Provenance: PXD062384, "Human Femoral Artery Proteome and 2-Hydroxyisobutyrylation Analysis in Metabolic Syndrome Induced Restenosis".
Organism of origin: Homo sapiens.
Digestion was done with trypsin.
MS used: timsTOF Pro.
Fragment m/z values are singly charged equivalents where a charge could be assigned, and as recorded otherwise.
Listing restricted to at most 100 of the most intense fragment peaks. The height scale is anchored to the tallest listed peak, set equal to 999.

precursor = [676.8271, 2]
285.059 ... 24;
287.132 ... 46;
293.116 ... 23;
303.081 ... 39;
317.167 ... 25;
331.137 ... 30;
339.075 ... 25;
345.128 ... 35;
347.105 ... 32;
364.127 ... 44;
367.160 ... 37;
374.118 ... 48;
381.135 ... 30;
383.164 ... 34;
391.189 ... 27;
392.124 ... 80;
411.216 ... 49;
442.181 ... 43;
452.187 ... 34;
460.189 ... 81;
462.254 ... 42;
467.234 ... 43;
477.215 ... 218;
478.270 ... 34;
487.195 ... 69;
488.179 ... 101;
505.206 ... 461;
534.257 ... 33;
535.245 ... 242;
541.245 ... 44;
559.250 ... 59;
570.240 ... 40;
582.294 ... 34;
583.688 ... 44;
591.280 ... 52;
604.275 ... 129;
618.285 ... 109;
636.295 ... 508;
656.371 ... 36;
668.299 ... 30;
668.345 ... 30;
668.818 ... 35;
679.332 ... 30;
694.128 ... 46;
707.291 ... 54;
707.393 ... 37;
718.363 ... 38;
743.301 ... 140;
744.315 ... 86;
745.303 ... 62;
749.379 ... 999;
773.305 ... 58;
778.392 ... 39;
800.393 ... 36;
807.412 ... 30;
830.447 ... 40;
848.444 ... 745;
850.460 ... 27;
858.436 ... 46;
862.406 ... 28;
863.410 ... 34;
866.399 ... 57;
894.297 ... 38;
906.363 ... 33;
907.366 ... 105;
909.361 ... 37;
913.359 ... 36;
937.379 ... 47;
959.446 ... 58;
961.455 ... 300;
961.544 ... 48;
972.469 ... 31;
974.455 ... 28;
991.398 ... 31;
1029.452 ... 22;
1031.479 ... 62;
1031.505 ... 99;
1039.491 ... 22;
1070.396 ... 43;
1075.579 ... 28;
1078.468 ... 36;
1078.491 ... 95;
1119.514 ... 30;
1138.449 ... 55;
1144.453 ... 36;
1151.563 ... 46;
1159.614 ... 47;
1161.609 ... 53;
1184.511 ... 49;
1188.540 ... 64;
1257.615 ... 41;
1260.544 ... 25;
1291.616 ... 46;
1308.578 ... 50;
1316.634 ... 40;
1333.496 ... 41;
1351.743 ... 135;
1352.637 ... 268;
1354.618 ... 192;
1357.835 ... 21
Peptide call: CSSNLVLTGSSER, probability 99%
Mods: none
Formula: C53H93N17O22S
Calculated monoisotopic mass: 1351.6402 Da
Precursor error: -0.4 ppm
Intensity explained: 49%
From protein: Complement C2 (C2, P06681)
Organism: Homo sapiens
Residues whose order the peaks leave open: C1-S3, G9-S10, S11-R13
Peak annotations: 287.132 y2-NH3; 364.127 a4; 374.118 b4-H2O; 391.189 y3; 392.124 b4; 477.215 a5; 487.195 b5-H2O; 488.179 b5-NH3; 505.206 b5; 535.245 y5; 604.275 b6; 618.285 y6-H2O; 636.295 y6; 749.379 y7; 800.393 b8-H2O; 830.447 y8-H2O; 848.444 y8; 961.544 y9; 1031.479 b11-H2O; 1075.579 y10